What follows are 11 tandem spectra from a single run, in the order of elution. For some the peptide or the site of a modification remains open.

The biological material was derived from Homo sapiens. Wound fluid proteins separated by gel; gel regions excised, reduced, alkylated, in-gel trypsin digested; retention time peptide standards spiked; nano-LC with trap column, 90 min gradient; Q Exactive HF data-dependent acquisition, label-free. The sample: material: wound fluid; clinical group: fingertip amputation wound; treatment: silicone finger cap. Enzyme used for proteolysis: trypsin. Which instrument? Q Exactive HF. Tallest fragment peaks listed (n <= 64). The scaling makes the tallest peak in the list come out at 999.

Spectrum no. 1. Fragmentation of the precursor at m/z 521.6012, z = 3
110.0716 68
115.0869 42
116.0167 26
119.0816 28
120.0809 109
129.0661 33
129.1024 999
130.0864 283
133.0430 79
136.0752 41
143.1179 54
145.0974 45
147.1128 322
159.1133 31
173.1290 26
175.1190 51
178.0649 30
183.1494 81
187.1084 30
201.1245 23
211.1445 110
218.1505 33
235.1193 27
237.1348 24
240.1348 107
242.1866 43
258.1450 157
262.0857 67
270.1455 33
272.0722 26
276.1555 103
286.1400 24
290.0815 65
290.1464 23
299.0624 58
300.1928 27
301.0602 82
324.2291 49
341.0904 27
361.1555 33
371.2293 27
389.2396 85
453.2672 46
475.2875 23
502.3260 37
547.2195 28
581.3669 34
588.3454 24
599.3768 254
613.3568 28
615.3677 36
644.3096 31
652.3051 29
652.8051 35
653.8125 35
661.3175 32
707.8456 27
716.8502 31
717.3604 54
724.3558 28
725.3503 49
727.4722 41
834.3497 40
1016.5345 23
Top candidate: no confident match

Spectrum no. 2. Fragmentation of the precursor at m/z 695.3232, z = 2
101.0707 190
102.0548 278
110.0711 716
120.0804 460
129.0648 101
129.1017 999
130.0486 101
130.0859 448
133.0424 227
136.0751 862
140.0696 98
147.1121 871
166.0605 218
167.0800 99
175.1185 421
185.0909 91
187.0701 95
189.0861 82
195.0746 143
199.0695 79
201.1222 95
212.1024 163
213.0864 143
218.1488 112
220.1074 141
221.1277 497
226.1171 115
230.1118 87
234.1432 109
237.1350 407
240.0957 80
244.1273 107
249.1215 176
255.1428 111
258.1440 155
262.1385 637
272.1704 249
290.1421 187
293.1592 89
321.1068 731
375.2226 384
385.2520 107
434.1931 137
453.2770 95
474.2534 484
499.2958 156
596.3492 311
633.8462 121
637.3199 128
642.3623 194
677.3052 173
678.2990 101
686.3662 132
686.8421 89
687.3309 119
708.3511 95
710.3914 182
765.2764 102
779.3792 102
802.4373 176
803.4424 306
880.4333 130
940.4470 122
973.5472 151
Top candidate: TFTC[Carbamidomethyl]TAAYPE[Methyl]SK
Estimated confidence: 0.90
Other contenders: none
Monoisotopic mass: 1388.6282 Da | Source protein: Immunoglobulin heavy constant alpha 1 (IGHA1, P01876) | Position in protein: 201-212 | Organism: Homo sapiens | Order not fixed by the main ion series: T1-F2, T3-C4, P9-E10
Fragment annotation:
ion	m/z
imm(F)	120.0804
y(1)-H2O	129.1017
y(1)-NH3	130.0859
imm(C(cam))	133.0424
imm(Y)	136.0751
y(1)	147.1121
a(2)	221.1277
internal TAA-H2O	226.1171
y(2)	234.1432
internal TAA	244.1273
b(2)	249.1215
y(4)	474.2534
y(5)	637.3199
y(6)	708.3511
y(7)	779.3792
y(8)	880.4333

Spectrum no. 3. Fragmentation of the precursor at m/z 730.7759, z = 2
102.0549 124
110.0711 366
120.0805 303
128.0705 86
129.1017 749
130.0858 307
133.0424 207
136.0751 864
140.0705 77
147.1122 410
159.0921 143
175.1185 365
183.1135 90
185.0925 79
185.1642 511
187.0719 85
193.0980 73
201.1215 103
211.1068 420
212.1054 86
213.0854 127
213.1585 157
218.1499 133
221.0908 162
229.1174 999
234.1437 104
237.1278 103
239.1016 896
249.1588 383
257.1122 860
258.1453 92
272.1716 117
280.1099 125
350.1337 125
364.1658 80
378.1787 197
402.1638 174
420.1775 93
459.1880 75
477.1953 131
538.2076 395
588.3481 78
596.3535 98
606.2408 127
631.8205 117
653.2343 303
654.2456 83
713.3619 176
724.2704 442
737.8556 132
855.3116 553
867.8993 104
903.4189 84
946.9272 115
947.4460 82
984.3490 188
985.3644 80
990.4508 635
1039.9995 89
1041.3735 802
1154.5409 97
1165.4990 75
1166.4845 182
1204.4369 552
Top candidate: [Delta:H(2)C(2)]-ETYGEMADC[Carbamidomethyl]C[Carbamidomethyl]AK
Estimated confidence: 0.90
Other contenders: none
Monoisotopic mass: 1459.5418 Da | Source protein: Albumin (ALB, P02768) | Position in protein: 106-117 | Organism: Homo sapiens | Order not fixed by the main ion series: E1-T2
Fragment annotation:
ion	m/z
imm(E)	102.0549
a(1)	128.0705
y(1)-H2O	129.1017
y(1)-NH3	130.0858
imm(C(cam))	133.0424
imm(Y)	136.0751
y(1)	147.1122
internal GE	187.0719
internal YG-CO	193.0980
y(2)-NH3	201.1215
y(2)	218.1499
internal YG	221.0908
a(2)	229.1174
b(2)-H2O	239.1016
b(2)	257.1122
internal YGE	350.1337
y(3)	378.1787
b(3)-H2O	402.1638
b(3)	420.1775
b(4)-H2O	459.1880
b(4)	477.1953
y(4)	538.2076
b(5)	606.2408
y(5)	653.2343
y(6)	724.2704
y(7)	855.3116
y(8)	984.3490
y(9)	1041.3735
y(10)	1204.4369

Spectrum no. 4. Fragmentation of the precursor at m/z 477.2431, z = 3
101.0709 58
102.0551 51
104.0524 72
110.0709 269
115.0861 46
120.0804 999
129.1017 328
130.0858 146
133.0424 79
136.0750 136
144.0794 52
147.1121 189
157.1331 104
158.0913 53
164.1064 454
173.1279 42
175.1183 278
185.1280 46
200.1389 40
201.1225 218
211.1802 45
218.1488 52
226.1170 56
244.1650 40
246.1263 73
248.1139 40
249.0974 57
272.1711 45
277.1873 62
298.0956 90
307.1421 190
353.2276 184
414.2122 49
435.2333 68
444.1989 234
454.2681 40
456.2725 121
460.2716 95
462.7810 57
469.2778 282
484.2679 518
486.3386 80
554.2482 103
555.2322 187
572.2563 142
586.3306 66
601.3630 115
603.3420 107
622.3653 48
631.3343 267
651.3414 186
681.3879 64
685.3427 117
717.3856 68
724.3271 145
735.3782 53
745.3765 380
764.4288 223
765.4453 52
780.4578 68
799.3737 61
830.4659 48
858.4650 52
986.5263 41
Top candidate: [Delta:H(2)C(2)]-RLGMFNIQHC[Carbamidomethyl]K
Estimated confidence: 0.85
Other contenders: none
Monoisotopic mass: 1428.7118 Da | Source protein: Alpha-1-antitrypsin (SERPINA1, P01009) | Position in protein: 247-257 | Organism: Homo sapiens | Order not fixed by the main ion series: R1-G3
Fragment annotation:
ion	m/z
imm(Q)	101.0709
imm(M)	104.0524
imm(H)	110.0709
imm(F)	120.0804
y(1)-H2O	129.1017
y(1)-NH3	130.0858
imm(C(cam))	133.0424
y(1)	147.1121
internal HC[Carbamidomethyl]	298.0956
y(2)	307.1421
b(3)	353.2276
y(3)	444.1989
a(4)	456.2725
b(4)	484.2679
y(4)-H2O	554.2482
y(4)-NH3	555.2322
y(4)	572.2563
a(5)	603.3420
b(5)	631.3343
y(5)	685.3427
a(6)	717.3856
b(6)	745.3765
a(7)	830.4659
b(7)	858.4650
b(8)	986.5263

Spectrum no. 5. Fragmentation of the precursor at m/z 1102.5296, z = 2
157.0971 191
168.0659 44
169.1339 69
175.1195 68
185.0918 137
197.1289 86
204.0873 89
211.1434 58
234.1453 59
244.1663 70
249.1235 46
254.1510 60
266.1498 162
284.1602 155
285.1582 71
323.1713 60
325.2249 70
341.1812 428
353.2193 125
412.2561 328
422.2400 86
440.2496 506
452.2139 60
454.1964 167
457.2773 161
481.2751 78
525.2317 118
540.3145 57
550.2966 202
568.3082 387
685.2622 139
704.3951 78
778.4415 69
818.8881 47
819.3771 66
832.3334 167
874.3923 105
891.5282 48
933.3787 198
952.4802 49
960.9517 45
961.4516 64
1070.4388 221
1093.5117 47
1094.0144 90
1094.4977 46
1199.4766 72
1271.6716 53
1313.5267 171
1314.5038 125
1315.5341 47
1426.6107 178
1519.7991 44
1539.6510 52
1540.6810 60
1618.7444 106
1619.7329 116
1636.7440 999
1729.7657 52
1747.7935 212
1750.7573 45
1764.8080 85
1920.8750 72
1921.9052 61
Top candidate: SPVGVQPILNEHTFC[Carbamidomethyl]AGM[Dioxidation]SK
Estimated confidence: 0.90
Other contenders: none
Monoisotopic mass: 2203.0402 Da | Source protein: Haptoglobin (HP, P00738) | Position in protein: 326-345 | Organism: Homo sapiens | Order not fixed by the main ion series: S1-P2, P7-I8, G17-M18, S19-K20
Fragment annotation:
ion	m/z
a(2)	157.0971
internal PV-CO	169.1339
b(2)	185.0918
internal PV	197.1289
internal PI	211.1434
y(2)	234.1453
internal TF	249.1235
internal PVG	254.1510
b(3)-H2O	266.1498
b(3)	284.1602
b(4)-H2O	323.1713
b(4)	341.1812
internal PVGV	353.2193
a(5)	412.2561
b(5)-H2O	422.2400
b(5)	440.2496
y(4)	454.1964
internal PVGVQ	481.2751
y(5)	525.2317
a(6)	540.3145
b(6)-H2O	550.2966
b(6)	568.3082
y(6)	685.2622
b(8)	778.4415
y(7)	832.3334
y(15)-NH3++	874.3923
b(9)	891.5282
y(8)	933.3787
y(17)++	960.9517
y(17)++ iso1	961.4516
y(9)	1070.4388
p-H2O++	1093.5117
p-NH3++	1094.0144
y(10)	1199.4766
b(12)	1271.6716
y(11)	1313.5267
y(12)	1426.6107
b(14)	1519.7991
y(14)-H2O	1618.7444
y(14)-NH3	1619.7329
y(14)	1636.7440
y(15)-NH3	1747.7935
y(15)	1764.8080
y(17)	1920.8750

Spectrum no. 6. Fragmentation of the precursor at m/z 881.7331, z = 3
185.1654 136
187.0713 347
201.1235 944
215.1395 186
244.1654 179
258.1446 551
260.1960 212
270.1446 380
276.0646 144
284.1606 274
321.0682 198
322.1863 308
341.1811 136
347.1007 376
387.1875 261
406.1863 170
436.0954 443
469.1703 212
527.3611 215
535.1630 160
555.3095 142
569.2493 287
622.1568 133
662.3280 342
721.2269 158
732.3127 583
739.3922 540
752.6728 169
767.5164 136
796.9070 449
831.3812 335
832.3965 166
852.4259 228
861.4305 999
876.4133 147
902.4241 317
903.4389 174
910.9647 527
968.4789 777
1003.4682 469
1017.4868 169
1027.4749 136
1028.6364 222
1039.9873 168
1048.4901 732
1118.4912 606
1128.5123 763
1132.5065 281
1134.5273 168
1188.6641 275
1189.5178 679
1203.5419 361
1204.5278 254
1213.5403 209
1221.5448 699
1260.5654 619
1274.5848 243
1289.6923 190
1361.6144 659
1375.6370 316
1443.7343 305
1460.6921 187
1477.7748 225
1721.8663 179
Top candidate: unidentified

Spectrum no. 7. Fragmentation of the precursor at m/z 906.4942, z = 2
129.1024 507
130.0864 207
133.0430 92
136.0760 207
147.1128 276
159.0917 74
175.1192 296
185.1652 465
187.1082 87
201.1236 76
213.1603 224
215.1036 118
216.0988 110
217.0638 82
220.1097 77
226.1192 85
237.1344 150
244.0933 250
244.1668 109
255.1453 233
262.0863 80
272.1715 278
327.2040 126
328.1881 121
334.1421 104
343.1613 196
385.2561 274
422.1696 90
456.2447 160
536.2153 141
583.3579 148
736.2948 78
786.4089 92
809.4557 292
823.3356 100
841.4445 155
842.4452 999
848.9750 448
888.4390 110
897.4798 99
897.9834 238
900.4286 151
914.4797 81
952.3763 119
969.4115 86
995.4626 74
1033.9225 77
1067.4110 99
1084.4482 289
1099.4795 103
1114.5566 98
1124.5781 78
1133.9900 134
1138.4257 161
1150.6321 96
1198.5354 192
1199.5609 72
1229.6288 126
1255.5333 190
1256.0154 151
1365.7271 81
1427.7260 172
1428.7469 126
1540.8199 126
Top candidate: DVLVRW[Oxidation]LQGSQELPR
Estimated confidence: 0.75
Other contenders: none
Fragment annotation:
ion	m/z
imm(W)	159.0917
y(1)	175.1192
a(2)	187.1082
b(2)	215.1036
y(2)-NH3	255.1453
y(2)	272.1715
b(3)	328.1881
y(3)	385.2561
b(5)	583.3579
y(7)	786.4089
y(14)++	848.9750
p-H2O++	897.4798
p-NH3++	897.9834
y(8)	914.4797
y(10)	1229.6288
b(12)	1427.7260
b(13)	1540.8199

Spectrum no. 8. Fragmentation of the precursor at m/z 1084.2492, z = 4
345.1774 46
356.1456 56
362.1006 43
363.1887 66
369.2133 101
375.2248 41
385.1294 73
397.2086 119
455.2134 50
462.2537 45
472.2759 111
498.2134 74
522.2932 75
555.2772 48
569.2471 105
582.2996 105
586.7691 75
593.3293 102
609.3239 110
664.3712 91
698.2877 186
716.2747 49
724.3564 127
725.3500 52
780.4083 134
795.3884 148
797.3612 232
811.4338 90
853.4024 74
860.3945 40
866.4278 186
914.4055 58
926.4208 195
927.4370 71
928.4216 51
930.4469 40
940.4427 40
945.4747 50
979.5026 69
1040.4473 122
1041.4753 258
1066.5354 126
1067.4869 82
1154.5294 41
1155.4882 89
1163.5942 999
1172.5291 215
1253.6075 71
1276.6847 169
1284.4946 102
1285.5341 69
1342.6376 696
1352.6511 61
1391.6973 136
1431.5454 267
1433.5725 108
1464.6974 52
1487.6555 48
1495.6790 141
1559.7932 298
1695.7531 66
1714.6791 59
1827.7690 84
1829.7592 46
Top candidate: none found

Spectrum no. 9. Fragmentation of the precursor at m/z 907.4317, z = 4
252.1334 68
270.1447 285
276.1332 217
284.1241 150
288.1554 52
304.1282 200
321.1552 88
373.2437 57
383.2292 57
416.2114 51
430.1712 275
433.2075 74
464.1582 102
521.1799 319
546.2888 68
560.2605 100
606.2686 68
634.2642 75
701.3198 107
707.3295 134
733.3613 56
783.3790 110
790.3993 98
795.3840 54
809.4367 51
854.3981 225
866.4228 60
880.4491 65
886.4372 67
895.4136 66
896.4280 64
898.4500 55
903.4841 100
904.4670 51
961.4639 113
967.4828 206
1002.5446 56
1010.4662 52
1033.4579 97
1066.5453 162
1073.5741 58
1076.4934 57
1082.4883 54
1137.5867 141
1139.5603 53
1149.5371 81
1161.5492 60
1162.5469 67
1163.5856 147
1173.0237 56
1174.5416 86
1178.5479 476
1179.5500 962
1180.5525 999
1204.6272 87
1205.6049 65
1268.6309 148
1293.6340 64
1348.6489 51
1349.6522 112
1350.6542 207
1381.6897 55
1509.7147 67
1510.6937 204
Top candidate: ISSIQATTAAGSGHPTSC[Carbamidomethyl]C[Carbamidomethyl]SAAEIMAVLFFHTM[Oxidation]R
Estimated confidence: 0.35
Other contenders: none
Fragment annotation:
ion	m/z
b(3)-H2O	270.1447
b(3)	288.1554
b(4)-H2O	383.2292
y(4)	560.2605
y(5)	707.3295
y(6)-CH4SO	790.3993
y(6)	854.3981
y(7)-CH4SO	903.4841
y(7)	967.4828
y(8)-CH4SO	1002.5446
y(29)+++	1033.4579
y(8)	1066.5453
y(9)	1137.5867
y(20)++	1173.0237
y(10)-CH4SO	1204.6272
y(10)	1268.6309

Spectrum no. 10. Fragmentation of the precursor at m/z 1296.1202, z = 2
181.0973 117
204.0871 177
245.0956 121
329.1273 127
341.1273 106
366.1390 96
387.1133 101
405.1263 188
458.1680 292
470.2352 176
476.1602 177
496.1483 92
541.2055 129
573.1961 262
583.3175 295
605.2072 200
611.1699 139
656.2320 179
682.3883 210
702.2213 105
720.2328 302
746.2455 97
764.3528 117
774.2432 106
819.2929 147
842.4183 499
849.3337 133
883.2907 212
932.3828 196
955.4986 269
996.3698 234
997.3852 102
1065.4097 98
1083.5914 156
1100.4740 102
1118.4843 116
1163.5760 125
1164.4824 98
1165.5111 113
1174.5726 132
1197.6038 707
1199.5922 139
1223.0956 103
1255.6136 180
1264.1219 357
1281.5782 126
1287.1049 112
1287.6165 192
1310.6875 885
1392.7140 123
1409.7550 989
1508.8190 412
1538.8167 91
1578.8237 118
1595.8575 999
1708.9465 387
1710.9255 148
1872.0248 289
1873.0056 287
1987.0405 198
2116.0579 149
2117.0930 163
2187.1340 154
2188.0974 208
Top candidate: M[Oxidation]PC[Carbamidomethyl]AEDYLSVVLNQLC[Carbamidomethyl]VLH[Carbamidomethyl]EK
Estimated confidence: 0.60
Other contenders: M[Oxidation]PC[Carbamidomethyl]AEDYLSVVLNQLC[Carbamidomethyl]VLHE[Carbamidomethyl]K (prob. 0.10)
Fragment annotation (first sequence):
ion	m/z
b(2)-CH4SO	181.0973
b(2)	245.0956
internal PC[Carbamidomethyl]A	329.1273
b(3)-CH4SO	341.1273
b(3)-H2O	387.1133
b(3)	405.1263
internal PC[Carbamidomethyl]AE	458.1680
y(3)	470.2352
b(4)	476.1602
b(5)-CH4SO	541.2055
internal PC[Carbamidomethyl]AED	573.1961
y(4)	583.3175
b(5)	605.2072
b(6)-CH4SO	656.2320
y(5)	682.3883
b(6)-H2O	702.2213
b(6)	720.2328
b(7)-CH4SO	819.2929
y(6)	842.4183
b(7)	883.2907
b(8)-CH4SO	932.3828
y(7)	955.4986
b(8)	996.3698
b(9)-H2O	1065.4097
b(10)-CH4SO	1118.4843
b(10)-H2O	1164.4824
y(9)	1197.6038
p-CH4SO++	1264.1219
p-H2O++	1287.1049
p-NH3++	1287.6165
y(10)	1310.6875
y(11)-NH3	1392.7140
y(11)	1409.7550
y(12)	1508.8190
y(13)-NH3	1578.8237
y(13)	1595.8575
y(14)	1708.9465
y(15)	1872.0248
y(16)	1987.0405
y(17)	2116.0579
y(18)	2187.1340

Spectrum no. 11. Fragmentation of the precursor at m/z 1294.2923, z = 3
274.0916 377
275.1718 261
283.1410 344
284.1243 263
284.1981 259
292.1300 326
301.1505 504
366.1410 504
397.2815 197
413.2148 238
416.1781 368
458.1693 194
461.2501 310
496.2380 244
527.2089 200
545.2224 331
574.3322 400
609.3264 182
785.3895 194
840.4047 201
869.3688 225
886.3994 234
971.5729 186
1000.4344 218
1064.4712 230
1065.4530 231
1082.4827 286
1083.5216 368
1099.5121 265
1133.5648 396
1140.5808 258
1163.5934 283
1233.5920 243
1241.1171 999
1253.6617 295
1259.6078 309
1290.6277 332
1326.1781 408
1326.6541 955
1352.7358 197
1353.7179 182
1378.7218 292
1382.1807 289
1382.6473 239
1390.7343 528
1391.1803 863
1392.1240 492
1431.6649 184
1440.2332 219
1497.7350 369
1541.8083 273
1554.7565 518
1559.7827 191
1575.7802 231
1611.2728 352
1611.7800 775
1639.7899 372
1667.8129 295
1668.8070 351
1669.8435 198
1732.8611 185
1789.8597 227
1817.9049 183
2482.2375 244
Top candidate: no reliable match